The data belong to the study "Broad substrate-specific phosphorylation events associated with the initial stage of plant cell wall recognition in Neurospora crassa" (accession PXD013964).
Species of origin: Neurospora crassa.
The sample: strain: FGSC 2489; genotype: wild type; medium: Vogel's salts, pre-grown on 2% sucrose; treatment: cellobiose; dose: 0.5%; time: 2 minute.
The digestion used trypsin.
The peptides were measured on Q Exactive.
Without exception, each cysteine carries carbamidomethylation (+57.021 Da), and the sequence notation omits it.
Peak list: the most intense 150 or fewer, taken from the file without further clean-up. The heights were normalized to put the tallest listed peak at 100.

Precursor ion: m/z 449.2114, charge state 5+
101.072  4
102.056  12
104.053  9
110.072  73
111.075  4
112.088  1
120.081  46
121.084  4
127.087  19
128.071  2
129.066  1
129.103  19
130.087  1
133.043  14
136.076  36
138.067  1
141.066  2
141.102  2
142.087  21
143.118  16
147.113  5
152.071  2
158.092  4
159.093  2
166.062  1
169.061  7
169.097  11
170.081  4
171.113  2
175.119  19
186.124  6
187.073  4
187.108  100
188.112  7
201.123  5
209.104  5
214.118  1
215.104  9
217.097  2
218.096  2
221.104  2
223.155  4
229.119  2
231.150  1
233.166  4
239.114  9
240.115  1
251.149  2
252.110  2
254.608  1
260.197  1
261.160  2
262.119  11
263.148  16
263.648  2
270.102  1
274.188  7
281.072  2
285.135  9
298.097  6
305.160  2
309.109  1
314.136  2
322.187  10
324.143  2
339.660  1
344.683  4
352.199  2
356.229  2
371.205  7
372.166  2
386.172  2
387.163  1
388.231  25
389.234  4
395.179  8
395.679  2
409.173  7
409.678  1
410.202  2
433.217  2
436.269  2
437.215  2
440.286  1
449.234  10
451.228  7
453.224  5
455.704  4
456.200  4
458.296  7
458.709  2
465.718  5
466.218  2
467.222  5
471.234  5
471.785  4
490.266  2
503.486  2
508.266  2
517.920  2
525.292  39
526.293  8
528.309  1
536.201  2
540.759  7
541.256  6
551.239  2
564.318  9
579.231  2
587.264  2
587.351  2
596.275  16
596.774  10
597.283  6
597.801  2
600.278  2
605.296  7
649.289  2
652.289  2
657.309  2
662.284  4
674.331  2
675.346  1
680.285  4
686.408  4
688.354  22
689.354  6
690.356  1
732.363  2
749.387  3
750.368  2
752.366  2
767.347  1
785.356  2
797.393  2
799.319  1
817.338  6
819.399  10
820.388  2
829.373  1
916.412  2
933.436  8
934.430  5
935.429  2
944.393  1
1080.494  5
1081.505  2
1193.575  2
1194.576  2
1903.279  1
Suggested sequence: DVEGLCHTHLFNMYHNVR
Confidence in the match: 99%
Other possibilities: none
Calculated monoisotopic mass: 2241.0208 Da | Precursor error: -0.1 ppm | Backbone bonds with an ion: 10 of 17 | Protein: Methylenetetrahydrofolate dehydrogenase [NAD(+)] (NCU00963, V5IRP0) | Residues: 124-141 | Taxon: Neurospora crassa | Observed mass: 2241.021 Da | Residues whose order the peaks leave open: D1-V2, E3-H9
Peaks accounted for:
187.108: a(2)
110.072: imm(H)
120.081: imm(F)
525.292: y(4)
136.076: imm(Y)
388.231: y(3)
688.354: y(5)
175.119: y(1)
143.118: int GL-CO
263.148: y(4)++
133.043: imm(C(cam))
102.056: imm(E)
262.119: int FN
819.399: y(6)
215.104: b(2)
104.053: imm(M)
239.114: int HT
526.293: y(4) isotope
933.436: y(7)
188.112: a(2) isotope
540.759: y(8)++
274.188: y(2)
169.061: int EG-H2O
371.205: y(3)-NH3
186.124: int NV-CO
298.097: int CH
541.256: y(8)++ isotope
689.354: y(5) isotope
201.123: int VE-CO
1080.494: y(8)
467.222: y(7)++
233.166: int LF-CO
111.075: imm(H) isotope
389.234: y(3) isotope
344.683: y(5)++
158.092: y(1)-NH3
223.155: int HL-CO
121.084: imm(F) isotope
187.073: int EG
251.149: int HL
352.199: int THL
1194.576: y(9) isotope
1081.505: y(8) isotope
1193.575: y(9)
252.110: int HN
229.119: int VE
410.202: y(6)++
536.201: int CHTH
458.709: y(7)-NH3++
263.648: y(4)++ isotope
508.266: y(4)-NH3
916.412: y(7)-NH3
657.309: y(10)-NH3++
171.113: int GL
221.104: int HT-H2O
261.160: int LF
690.356: y(5) 2nd isotope
214.118: int NV
240.115: int HT isotope
270.102: int CH-CO
112.088: imm(R-NH3)